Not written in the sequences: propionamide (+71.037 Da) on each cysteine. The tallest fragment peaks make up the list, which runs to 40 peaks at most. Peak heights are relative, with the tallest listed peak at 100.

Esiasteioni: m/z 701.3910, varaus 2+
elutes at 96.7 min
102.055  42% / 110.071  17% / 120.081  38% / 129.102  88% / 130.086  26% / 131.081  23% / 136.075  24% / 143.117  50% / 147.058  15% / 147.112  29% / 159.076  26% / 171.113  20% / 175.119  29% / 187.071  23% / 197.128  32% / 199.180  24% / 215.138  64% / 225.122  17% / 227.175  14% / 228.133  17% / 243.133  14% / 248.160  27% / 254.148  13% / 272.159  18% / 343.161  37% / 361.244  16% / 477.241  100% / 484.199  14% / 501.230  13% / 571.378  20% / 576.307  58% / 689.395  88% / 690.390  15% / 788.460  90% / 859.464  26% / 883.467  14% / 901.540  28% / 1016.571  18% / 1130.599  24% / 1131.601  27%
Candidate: SAINDIVLVGGSTR
Conf.: 0.99
Modifications: none
Elemental formula: C59H104N18O21
Precursor mass error: +3.6 ppm
Share of listed intensity explained: 49%
Backbone bonds with an ion: 9 of 13
Protein: Heat shock 70 kDa protein cognate 4 (A0A8R2A6W2)
Neutral mass: 1400.767 Da
Residues the ladder does not order: S1-A2, G10-T13
Matched peaks: a2+ (131.08), b2+ (159.08), y1+ (175.12), internal-IN (228.13), b3-H2O+ (254.15), b3+ (272.16), internal-IND (343.16), y5+ (477.24), b5-NH3+ (484.20), b5+ (501.23), y6+ (576.31), y7+ (689.40), y8+ (788.46), y9+ (901.54), y10+ (1016.57), y11+ (1130.60), y11+ 13C (1131.60)

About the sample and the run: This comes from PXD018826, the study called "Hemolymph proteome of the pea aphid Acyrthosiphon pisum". This one is from Acyrthosiphon pisum. Conditions of this sample: strain: LL01; material: hemolymph; extract: hemolymph supernatant, 2D gel spot, trypsin digest; fraction: 2D gel spot 7. Proteins were proteolysed with trypsin. Instrument | Q Exactive.